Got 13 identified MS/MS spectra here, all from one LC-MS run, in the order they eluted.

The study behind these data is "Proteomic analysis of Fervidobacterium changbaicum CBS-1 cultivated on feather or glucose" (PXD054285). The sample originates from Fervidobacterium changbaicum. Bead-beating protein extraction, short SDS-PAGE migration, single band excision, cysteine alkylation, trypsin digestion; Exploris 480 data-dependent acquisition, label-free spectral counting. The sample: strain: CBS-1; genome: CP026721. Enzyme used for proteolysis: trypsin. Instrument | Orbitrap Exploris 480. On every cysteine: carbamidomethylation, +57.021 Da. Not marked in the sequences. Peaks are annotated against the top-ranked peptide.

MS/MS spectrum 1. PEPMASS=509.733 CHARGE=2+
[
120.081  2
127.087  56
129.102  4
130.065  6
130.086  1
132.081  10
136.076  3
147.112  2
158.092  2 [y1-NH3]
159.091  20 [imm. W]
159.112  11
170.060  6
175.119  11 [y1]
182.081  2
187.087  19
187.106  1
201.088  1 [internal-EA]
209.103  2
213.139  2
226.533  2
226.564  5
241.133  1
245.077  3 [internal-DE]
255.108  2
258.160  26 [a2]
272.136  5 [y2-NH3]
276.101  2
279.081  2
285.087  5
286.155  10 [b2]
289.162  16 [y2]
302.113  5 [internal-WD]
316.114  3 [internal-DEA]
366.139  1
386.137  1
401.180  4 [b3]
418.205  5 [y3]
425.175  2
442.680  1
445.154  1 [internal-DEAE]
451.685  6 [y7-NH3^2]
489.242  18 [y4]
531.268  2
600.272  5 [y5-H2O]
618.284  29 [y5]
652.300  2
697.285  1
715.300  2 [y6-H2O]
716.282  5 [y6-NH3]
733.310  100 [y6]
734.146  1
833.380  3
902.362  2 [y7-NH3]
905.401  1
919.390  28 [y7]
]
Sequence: VWDEAENR (confidence 99%)
Monoisotopic mass: 1017.4516 Da
From protein: Ornithine carbamoyltransferase (argF, A0ABX5QQI8)
Protein's organism: Fervidobacterium changbaicum

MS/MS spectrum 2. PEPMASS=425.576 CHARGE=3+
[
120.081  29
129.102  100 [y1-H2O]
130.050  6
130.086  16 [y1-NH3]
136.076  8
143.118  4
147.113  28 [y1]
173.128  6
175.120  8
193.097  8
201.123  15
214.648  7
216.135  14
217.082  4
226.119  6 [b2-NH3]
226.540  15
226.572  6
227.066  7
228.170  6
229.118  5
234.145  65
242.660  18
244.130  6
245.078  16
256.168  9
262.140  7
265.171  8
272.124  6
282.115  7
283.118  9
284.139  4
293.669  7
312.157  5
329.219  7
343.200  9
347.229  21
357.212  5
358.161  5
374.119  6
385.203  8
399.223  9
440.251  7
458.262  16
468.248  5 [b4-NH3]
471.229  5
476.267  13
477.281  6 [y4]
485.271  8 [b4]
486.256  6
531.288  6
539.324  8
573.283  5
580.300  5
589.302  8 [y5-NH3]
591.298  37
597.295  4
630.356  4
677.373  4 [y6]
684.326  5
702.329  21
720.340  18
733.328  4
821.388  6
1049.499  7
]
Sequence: KNEIIAEAMKK (confidence 85%); or ELESVKLELSK (confidence 5%)
The evidence is split between these peptides.
Monoisotopic mass: 1273.7064 Da
From protein: DNA-directed RNA polymerase subunit beta' (rpoC, A0ABX5QT54)
Protein's organism: Fervidobacterium changbaicum

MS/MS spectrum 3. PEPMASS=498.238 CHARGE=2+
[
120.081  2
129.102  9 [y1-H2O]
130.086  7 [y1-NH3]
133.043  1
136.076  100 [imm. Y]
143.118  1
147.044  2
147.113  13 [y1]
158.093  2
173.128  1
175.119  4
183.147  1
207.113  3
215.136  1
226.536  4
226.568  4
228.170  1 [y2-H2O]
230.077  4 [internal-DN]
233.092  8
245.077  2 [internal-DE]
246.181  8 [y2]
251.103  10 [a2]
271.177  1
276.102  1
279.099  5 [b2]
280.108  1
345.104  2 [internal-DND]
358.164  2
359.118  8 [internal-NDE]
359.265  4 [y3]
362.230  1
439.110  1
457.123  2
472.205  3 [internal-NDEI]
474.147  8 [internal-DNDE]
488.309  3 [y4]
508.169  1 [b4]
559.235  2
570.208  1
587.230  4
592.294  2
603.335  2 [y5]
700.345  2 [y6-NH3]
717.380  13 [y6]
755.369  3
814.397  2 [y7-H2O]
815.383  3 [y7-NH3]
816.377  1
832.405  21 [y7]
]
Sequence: YDNDEIVK (confidence 99%)
Monoisotopic mass: 994.4607 Da
From protein: Peptide ABC transporter substrate-binding protein (CBS1_00730, A0ABX5QPV6)
Protein's organism: Fervidobacterium changbaicum

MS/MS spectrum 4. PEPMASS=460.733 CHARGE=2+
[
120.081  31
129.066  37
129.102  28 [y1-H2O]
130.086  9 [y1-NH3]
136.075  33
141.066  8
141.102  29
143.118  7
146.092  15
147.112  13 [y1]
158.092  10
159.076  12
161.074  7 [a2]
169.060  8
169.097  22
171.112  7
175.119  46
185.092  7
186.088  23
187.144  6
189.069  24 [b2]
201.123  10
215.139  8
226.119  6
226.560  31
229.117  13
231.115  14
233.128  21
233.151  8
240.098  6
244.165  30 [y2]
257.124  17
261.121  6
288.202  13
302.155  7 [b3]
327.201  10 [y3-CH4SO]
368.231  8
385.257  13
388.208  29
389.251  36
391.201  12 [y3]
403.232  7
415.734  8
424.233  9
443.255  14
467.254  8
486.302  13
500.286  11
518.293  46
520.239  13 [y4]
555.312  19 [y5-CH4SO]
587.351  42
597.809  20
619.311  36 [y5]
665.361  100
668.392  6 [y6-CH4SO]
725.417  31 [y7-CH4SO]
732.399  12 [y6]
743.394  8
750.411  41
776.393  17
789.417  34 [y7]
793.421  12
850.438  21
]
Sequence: MGIVEM[+15.9949]PK (confidence 99%)
Monoisotopic mass: 919.4507 Da
From protein: ABC transporter substrate-binding protein (CBS1_05495, A0ABX5QRX1)
Protein's organism: Fervidobacterium changbaicum
Apparently also in the isolation window: AGQFETIR (2+), giving b2 129.066, y1 175.119, b3 257.124, y2 288.202, y3 389.251, y4 518.293, y5 665.361, y6 793.421, y7 850.438

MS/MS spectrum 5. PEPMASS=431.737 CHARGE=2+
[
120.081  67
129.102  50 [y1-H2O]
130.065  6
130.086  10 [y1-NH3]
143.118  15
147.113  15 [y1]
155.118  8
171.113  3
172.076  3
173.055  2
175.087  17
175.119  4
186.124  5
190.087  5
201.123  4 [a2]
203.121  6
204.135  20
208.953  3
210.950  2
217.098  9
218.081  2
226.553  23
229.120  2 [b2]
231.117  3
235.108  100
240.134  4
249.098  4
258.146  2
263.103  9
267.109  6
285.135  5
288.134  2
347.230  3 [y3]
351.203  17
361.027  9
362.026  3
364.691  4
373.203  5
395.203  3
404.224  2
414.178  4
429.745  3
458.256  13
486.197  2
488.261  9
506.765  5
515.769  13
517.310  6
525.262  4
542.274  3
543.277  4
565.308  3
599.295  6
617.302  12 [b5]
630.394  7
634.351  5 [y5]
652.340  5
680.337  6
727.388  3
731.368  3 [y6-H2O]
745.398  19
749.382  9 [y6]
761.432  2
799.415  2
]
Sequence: IDTWTVK (confidence 90%)
Monoisotopic mass: 861.4596 Da
From protein: ABC transporter substrate-binding protein (CBS1_04840, A0ABX5QRL8)
Protein's organism: Fervidobacterium changbaicum

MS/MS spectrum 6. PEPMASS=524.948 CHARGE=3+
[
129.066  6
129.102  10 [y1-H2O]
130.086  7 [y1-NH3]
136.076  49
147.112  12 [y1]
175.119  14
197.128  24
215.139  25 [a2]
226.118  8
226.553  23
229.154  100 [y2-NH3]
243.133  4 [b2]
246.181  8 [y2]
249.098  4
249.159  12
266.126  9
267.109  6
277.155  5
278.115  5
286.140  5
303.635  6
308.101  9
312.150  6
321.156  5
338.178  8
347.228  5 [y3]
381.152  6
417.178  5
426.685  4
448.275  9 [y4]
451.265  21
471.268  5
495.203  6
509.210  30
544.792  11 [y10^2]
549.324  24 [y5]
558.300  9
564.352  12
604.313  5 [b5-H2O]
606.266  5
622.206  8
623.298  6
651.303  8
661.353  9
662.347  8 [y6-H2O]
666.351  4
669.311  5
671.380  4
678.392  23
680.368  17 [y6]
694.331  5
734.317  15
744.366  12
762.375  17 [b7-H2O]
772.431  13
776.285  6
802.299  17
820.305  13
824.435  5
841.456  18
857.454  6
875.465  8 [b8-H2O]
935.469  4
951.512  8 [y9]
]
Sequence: EIIEHGTIMTTTVK (confidence 99%)
Monoisotopic mass: 1571.8229 Da
From protein: Large ribosomal subunit protein bL17 (rplQ, A0ABX5QRJ0)
Protein's organism: Fervidobacterium changbaicum

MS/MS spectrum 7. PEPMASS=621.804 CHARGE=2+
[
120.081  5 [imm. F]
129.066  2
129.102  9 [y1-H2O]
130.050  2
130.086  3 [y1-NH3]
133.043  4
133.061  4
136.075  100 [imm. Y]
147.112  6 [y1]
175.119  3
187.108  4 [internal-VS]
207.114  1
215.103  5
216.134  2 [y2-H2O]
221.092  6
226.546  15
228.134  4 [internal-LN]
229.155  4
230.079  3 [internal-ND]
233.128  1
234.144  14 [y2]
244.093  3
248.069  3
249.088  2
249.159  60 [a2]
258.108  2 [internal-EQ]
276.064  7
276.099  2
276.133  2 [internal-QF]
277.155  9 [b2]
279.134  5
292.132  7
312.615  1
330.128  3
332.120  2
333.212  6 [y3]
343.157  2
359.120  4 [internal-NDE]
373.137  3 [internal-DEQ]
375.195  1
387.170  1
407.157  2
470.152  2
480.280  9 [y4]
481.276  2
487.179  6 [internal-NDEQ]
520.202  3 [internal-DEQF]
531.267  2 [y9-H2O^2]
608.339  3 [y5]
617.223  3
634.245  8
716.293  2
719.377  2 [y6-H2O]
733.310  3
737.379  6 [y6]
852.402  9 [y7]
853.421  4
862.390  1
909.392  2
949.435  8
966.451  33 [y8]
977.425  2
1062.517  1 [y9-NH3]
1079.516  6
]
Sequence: YLNDEQFVSK (confidence 99%)
Monoisotopic mass: 1241.5928 Da
From protein: ABC transporter permease (CBS1_08480, A0AAE5XBM2)
Protein's organism: Fervidobacterium changbaicum

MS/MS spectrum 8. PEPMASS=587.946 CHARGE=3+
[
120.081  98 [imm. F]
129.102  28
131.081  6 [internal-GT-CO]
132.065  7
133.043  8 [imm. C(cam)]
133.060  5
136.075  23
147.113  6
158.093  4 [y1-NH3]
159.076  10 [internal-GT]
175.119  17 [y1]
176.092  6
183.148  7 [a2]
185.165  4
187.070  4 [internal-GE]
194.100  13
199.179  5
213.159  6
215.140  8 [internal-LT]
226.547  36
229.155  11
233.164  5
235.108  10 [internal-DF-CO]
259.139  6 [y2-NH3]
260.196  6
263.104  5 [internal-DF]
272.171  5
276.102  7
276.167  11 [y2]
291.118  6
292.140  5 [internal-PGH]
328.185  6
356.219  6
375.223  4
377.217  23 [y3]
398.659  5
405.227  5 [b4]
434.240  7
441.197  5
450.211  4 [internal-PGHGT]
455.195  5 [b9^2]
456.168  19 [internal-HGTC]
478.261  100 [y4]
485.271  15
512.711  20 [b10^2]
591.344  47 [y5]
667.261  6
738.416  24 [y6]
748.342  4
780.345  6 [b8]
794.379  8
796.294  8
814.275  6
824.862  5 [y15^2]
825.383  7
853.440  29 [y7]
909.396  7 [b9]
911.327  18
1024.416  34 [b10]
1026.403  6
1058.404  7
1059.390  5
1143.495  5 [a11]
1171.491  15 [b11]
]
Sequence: LPGHGTCGEDFLTTTR (confidence 99%)
Monoisotopic mass: 1760.8152 Da
From protein: Esterase (CBS1_03445, A0ABX5QR09)
Protein's organism: Fervidobacterium changbaicum

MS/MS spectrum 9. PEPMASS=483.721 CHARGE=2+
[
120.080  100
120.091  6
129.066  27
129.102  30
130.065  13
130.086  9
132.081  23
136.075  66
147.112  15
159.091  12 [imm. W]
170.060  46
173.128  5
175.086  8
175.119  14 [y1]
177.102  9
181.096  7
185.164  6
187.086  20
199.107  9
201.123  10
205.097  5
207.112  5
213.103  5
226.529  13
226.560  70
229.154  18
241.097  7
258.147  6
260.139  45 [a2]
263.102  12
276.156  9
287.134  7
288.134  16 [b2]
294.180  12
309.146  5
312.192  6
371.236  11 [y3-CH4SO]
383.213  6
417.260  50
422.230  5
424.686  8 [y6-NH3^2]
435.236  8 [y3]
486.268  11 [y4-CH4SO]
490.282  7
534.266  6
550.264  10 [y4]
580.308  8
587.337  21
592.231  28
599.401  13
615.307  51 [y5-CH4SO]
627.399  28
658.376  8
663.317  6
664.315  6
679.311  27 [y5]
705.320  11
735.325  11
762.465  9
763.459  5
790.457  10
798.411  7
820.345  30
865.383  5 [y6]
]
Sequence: TWEDLM[+15.9949]R (confidence 90%)
Monoisotopic mass: 965.4277 Da
From protein: ABC transporter substrate-binding protein (CBS1_05560, A0ABX5QRY7)
Protein's organism: Fervidobacterium changbaicum

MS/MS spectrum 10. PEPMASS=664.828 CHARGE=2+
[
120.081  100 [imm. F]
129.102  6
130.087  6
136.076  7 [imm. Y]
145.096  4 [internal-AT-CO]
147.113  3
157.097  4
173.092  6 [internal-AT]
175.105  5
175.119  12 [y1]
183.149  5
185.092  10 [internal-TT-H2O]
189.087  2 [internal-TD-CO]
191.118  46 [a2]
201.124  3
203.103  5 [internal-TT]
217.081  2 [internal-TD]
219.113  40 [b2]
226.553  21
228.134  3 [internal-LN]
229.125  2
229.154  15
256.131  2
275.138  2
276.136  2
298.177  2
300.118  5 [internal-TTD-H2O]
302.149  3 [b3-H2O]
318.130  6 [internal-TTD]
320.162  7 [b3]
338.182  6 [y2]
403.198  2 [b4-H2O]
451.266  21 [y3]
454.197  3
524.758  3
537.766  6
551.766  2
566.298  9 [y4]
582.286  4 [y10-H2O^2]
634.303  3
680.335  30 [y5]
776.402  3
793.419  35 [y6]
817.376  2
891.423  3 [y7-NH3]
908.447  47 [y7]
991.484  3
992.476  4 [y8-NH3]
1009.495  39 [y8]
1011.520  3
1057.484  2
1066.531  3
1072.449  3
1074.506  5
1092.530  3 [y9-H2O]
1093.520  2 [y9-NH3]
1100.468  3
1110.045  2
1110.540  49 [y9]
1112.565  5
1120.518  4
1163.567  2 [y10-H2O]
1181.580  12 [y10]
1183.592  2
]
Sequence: FATTDLNDLYR (confidence 99%)
Monoisotopic mass: 1327.6408 Da
From protein: DNA-directed RNA polymerase subunit beta' (rpoC, A0ABX5QT54)
Protein's organism: Fervidobacterium changbaicum

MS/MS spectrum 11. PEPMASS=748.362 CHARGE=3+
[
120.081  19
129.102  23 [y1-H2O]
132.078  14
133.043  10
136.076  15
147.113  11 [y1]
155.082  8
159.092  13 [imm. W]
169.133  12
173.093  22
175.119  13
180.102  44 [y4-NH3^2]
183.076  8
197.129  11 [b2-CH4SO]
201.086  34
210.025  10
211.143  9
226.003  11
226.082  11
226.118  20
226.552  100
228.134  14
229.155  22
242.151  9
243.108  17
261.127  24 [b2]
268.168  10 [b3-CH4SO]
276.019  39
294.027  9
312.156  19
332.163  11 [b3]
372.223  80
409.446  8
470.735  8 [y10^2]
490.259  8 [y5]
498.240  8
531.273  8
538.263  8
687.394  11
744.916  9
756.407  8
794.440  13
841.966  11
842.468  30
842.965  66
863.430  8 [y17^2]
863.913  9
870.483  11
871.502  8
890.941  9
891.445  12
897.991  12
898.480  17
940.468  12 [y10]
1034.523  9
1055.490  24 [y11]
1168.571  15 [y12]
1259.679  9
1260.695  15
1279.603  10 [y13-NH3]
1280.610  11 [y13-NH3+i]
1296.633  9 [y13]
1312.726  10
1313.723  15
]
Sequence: IM[+15.9949]AWANMLQIDGAHNANASAK (confidence 90%)
Monoisotopic mass: 2242.0623 Da
From protein: LuxR family transcriptional regulator (CBS1_07530, A0ABX5QSV3)
Protein's organism: Fervidobacterium changbaicum

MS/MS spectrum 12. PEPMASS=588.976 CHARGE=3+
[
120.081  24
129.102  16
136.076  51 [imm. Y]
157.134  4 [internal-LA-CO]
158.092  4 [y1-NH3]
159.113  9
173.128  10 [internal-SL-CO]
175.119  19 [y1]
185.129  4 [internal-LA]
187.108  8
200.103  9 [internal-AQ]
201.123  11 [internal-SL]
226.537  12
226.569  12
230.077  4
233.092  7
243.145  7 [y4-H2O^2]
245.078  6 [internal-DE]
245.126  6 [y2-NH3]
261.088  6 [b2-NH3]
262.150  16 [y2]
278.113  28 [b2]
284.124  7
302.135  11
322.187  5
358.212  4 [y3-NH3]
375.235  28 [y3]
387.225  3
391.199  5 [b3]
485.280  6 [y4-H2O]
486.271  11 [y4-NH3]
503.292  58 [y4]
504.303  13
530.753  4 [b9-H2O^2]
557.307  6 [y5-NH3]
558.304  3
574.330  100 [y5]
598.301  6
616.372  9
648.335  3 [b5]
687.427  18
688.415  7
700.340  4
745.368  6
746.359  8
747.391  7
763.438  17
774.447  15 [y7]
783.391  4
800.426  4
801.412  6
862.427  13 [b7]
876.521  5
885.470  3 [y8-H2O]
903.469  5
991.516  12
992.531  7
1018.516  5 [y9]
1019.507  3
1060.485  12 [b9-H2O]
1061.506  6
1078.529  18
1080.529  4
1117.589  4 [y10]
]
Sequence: YNIKEVDESLAQLSR (confidence 99%)
Monoisotopic mass: 1763.9054 Da
From protein: Chemotaxis protein CheA (CBS1_00375, A0ABX5QPM3)
Protein's organism: Fervidobacterium changbaicum

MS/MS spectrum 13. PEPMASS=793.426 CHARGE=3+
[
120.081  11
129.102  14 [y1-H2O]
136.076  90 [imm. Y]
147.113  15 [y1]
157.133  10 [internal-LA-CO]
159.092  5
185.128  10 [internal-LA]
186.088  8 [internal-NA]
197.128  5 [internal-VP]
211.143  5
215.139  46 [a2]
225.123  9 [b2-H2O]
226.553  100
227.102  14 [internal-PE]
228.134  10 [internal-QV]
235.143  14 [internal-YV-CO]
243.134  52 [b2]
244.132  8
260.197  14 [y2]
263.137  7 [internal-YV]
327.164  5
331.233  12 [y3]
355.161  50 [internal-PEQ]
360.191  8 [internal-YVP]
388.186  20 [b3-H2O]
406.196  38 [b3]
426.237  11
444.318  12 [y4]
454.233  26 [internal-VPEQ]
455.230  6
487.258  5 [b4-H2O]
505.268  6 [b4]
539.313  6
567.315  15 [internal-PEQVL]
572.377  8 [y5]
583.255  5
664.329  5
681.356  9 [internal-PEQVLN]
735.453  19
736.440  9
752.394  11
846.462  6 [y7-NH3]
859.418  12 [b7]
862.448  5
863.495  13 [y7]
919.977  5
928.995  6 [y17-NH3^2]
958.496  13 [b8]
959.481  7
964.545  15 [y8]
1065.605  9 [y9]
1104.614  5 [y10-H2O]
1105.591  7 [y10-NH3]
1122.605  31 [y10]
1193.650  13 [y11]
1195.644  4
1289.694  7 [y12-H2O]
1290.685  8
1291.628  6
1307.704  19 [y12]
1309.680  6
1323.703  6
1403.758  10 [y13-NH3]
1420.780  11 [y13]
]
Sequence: ELYVPEQVLNAGTTQYQLALK (confidence 99%)
Monoisotopic mass: 2377.2529 Da
From protein: Protein translocase subunit SecD (secD, A0ABX5QSF9)
Protein's organism: Fervidobacterium changbaicum